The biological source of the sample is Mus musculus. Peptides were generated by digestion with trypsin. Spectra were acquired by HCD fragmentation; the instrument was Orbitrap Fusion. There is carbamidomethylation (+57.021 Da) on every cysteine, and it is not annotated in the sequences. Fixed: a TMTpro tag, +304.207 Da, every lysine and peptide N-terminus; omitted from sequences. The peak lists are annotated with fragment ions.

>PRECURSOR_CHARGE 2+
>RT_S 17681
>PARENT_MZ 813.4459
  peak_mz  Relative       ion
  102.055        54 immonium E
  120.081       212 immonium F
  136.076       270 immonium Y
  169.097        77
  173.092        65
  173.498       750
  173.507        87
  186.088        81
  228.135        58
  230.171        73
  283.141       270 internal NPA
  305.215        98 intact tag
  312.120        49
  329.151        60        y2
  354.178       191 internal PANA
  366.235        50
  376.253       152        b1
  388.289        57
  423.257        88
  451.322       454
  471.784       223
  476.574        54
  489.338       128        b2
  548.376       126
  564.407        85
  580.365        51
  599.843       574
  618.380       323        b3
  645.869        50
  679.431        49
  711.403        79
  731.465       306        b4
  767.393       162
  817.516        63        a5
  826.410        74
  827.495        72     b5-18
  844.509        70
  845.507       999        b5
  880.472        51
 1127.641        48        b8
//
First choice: AIELNPANAVYF
Match confidence: 99%
PTMs: only the fixed ones
Elemental formula: C70[13C]7H117N15[15N]2O21
Species: Mus musculus
Precursor neutral mass: 1624.877 Da
Termini: one end was not made by the enzyme
Residues the ladder does not order: P6-N8, A9-V10, Y11-F12